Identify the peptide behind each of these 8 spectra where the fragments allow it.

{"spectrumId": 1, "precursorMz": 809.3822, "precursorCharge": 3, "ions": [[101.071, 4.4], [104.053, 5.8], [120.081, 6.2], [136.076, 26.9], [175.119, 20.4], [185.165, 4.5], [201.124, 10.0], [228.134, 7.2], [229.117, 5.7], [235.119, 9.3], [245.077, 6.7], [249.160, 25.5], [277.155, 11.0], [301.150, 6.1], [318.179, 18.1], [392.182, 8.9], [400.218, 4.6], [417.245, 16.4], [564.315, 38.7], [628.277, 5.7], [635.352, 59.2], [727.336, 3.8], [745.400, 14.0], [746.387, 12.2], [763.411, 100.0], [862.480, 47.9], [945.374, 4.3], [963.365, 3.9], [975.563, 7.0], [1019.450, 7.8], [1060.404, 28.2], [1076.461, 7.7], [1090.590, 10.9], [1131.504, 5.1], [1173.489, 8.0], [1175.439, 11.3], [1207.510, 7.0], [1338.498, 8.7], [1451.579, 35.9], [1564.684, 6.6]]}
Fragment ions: immonium Q = 101.07, immonium M = 104.05, immonium F = 120.08, immonium Y = 136.08, y1 = 175.12, int(DL-CO) = 201.12, int(VQ) = 228.13, int(DL) = 229.12, int(PH) = 235.12, int(ED) = 245.08, a2 = 249.16, b2 = 277.16, y2-NH3 = 301.15, y2 = 318.18, b3 = 392.18, y3-NH3 = 400.22, y3 = 417.25, y4 = 564.32, int(PHTYE) = 628.28, y5 = 635.35, b6 = 727.34, y6-H2O = 745.40, y6-NH3 = 746.39, y6 = 763.41, y7 = 862.48, y8 = 975.56, b8 = 1019.45, b9 = 1076.46, y9 = 1090.59, b10 = 1207.51, b12 = 1451.58
Sequence: IYDPHTYEGMEDLVQAFVE[Methyl]R, very likely, 90%

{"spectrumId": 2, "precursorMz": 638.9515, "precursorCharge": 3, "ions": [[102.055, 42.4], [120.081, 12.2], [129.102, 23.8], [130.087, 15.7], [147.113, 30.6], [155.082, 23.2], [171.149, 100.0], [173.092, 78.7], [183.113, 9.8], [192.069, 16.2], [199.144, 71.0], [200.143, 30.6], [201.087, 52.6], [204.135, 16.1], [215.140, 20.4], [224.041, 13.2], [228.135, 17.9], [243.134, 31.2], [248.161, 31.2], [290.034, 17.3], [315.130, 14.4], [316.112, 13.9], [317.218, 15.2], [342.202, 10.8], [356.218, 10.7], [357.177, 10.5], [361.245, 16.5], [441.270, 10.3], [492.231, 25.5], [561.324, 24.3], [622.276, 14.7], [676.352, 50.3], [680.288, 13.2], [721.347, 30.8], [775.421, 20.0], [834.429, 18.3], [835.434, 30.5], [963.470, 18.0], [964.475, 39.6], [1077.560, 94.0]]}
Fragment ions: immonium E = 102.06, y1-H2O = 129.10, y1-NH3 = 130.09, y1 = 147.11, a2 = 173.09, b2 = 201.09, y2 = 248.16, b3 = 315.13, int(DAE) = 316.11, int(ENL) = 357.18, y3 = 361.25, y5 = 561.32, y6 = 676.35, b6 = 680.29, y7 = 775.42
Sequence: AENLEVSDEEVDAELTK, carrying an aluminium ion in place of three protons (+23.958 Da) at an undetermined site, very likely, 90%

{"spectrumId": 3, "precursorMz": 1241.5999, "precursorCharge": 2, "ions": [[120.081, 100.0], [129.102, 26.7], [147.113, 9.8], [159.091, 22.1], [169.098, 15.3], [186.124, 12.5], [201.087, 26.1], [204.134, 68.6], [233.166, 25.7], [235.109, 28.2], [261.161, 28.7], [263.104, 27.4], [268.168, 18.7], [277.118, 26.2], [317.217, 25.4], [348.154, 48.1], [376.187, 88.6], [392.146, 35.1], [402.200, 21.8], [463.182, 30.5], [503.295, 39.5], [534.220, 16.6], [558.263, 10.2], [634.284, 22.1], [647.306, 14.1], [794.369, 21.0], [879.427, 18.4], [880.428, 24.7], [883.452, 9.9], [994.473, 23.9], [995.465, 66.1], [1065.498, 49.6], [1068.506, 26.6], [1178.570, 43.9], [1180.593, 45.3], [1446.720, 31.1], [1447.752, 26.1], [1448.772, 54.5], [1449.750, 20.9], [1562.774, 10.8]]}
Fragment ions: immonium F = 120.08, y1-H2O = 129.10, y1 = 147.11, immonium W = 159.09, int(PA) = 169.10, y2-H2O = 186.12, int(EA) = 201.09, y2 = 204.13, a2 = 233.17, int(DF-CO) = 235.11, b2 = 261.16, int(DF) = 263.10, int(FE) = 277.12, y3 = 317.22, int(FEA) = 348.15, b3 = 376.19, int(DFE) = 392.15, int(DFEA) = 463.18, y4 = 503.30, b5-H2O = 634.28, b7 = 794.37, y7 = 879.43, y16++ = 880.43, y8 = 994.47, y9 = 1065.50, y10 = 1178.57
Sequence: FLDFEAAENPAVIAN[Deamidated]NFDWIGK, likely, 70%; alternatively FLDFEAAENPAVIANN[Deamidated]FDWIGK, long shot, 25%

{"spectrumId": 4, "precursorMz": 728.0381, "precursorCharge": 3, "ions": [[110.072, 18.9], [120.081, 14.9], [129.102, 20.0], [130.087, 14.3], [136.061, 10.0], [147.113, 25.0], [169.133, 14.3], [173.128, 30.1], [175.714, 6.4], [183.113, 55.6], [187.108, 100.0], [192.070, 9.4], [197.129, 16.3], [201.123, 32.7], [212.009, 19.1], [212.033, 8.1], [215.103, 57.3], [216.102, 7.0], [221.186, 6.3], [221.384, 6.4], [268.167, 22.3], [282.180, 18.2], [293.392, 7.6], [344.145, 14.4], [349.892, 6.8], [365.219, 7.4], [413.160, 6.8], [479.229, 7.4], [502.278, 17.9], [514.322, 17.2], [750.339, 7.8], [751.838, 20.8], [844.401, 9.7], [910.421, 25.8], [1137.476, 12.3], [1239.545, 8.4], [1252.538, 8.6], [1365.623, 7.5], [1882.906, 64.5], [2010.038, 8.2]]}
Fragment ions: no assignments
Sequence: no reliable match

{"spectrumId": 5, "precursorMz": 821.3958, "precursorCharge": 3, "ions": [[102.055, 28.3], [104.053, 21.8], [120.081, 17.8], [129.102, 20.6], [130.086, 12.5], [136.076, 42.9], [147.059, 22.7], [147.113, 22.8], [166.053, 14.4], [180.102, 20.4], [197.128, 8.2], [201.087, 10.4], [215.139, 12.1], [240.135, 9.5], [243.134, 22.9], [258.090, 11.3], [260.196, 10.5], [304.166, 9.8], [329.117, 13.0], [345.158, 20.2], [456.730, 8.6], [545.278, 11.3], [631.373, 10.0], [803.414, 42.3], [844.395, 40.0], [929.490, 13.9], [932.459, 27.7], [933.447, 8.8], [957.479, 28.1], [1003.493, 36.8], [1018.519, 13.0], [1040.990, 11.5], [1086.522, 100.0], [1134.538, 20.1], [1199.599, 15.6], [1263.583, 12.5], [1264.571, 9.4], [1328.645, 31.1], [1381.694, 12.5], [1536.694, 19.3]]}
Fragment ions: immonium E = 102.06, immonium M = 104.05, y1-H2O = 129.10, y1-NH3 = 130.09, immonium Y = 136.08, y1 = 147.11, int(AE) = 201.09, int(IE-CO) = 215.14, int(IE) = 243.13, y2 = 260.20, y5 = 631.37, y7 = 803.41, b7 = 844.40, a8 = 929.49, y8 = 932.46, b8 = 957.48, y9 = 1003.49, b9 = 1086.52, y10 = 1134.54, b10 = 1199.60, y11 = 1263.58, b11 = 1328.65
Sequence: RYLAENN[Ammonia-loss]IEIEMAEGDEELLK, long shot, 35%; alternatively RYLAEN[Ammonia-loss]NIEIEMAEGDEELLK, long shot, 35%; alternatively anything else, long shot, 30%

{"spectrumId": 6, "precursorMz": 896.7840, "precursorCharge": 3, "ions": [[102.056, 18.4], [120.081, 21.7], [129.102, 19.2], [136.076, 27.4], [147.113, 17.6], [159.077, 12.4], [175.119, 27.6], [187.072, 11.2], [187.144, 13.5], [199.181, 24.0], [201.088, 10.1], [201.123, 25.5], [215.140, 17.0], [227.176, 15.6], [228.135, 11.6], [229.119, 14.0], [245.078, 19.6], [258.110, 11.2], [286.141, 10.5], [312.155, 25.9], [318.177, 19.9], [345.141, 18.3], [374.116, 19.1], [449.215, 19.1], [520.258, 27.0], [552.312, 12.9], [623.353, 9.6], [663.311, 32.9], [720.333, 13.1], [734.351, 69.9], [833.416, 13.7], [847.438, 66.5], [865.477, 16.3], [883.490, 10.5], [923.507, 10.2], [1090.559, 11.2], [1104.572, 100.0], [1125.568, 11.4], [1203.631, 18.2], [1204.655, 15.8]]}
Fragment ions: a1 = 102.06, int(SA) = 159.08, y1 = 175.12, int(AD) = 187.07, int(LI-CO) = 199.18, int(SI) = 201.12, int(LI) = 227.18, int(QV) = 228.14, int(EV) = 229.12, int(DE) = 245.08, int(AAD) = 258.11, int(EVG) = 286.14, b3-H2O = 312.16, y2 = 318.18, int(SAAD) = 345.14, y3 = 449.22, y4 = 520.26, y5 = 663.31, y6 = 734.35, y7 = 847.44, b9-H2O = 865.48, b9 = 883.49, y10 = 1104.57, y11 = 1203.63
Sequence: ESIAQVAAISAADEEVGSLIAE[Methyl]AME[Methyl]R, toss-up, 40%; alternatively anything else, toss-up, 60%

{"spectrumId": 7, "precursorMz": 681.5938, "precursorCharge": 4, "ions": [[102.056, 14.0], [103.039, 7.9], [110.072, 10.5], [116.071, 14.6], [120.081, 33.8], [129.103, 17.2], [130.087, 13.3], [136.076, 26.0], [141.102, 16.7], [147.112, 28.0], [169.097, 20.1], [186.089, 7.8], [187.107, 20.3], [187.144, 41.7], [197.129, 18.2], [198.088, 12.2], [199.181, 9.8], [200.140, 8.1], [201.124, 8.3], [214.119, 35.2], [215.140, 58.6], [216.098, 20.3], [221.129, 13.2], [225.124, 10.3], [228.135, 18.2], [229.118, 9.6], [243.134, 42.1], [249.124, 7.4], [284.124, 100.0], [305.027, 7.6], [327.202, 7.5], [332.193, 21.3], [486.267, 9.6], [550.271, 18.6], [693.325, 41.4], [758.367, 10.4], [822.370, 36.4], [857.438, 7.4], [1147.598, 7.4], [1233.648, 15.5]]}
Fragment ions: a1 = 102.06, immonium H = 110.07, y1-H2O = 129.10, y1-NH3 = 130.09, y1 = 147.11, a2 = 215.14, b2-H2O = 225.12, b2 = 243.13, int(PAD) = 284.12, y3 = 332.19, y5-CH4SO = 486.27, y5 = 550.27, y6 = 693.33, y7-CH4SO = 758.37, y7 = 822.37, y8-CH4SO = 857.44
Sequence: ELLNTLADHLLANTPADVEE[Methyl]AM[Oxidation]GQK, toss-up, 40%; alternatively anything else, toss-up, 60%

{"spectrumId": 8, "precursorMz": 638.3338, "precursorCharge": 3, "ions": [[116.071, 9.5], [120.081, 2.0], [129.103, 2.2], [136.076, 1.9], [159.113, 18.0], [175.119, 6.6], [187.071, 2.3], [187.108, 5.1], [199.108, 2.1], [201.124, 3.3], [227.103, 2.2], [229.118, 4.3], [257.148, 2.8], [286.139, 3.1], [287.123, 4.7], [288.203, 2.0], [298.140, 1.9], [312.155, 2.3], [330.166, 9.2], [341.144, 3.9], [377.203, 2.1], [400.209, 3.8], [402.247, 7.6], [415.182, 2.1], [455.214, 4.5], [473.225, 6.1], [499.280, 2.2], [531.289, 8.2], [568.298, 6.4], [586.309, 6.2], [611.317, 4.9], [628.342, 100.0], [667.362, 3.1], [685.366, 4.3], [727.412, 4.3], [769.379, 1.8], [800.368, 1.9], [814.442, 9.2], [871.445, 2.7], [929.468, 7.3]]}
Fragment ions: a2 = 159.11, y1 = 175.12, int(AD) = 187.07, b2 = 187.11, int(PE-CO) = 199.11, int(DL-CO) = 201.12, int(PE) = 227.10, int(DL) = 229.12, int(E[Methyl]L) = 257.15, int(VAD) = 286.14, int(E[Methyl]E[Methyl]) = 287.12, y2 = 288.20, b3-H2O = 312.16, b3 = 330.17, int(PEN) = 341.14, int(E[Methyl]E[Methyl]L) = 400.21, y3 = 402.25, int(ADLD) = 415.18, b4-H2O = 455.21, b4 = 473.23, int(VE[Methyl]E[Methyl]L) = 499.28, y4 = 531.29, b5-H2O = 568.30, b5 = 586.31, y5-NH3 = 611.32, y5 = 628.34, b6-H2O = 667.36, y6 = 727.41, y7 = 814.44, b8 = 871.45, y8 = 929.47
Sequence: SVE[Methyl]E[Methyl]LVADLDSVPENIR, very likely, 85%; alternatively anything else, long shot, 15%

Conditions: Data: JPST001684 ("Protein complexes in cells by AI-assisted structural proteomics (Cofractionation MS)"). The analysed material came from Bacillus subtilis subsp. subtilis str. 168. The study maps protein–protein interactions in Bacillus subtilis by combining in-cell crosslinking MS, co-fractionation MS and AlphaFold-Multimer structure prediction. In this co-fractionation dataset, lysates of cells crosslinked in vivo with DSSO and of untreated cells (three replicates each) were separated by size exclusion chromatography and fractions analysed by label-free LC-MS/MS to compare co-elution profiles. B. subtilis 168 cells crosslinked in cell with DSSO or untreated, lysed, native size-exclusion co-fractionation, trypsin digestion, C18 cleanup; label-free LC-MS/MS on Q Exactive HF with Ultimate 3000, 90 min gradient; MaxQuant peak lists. Protease used: trypsin.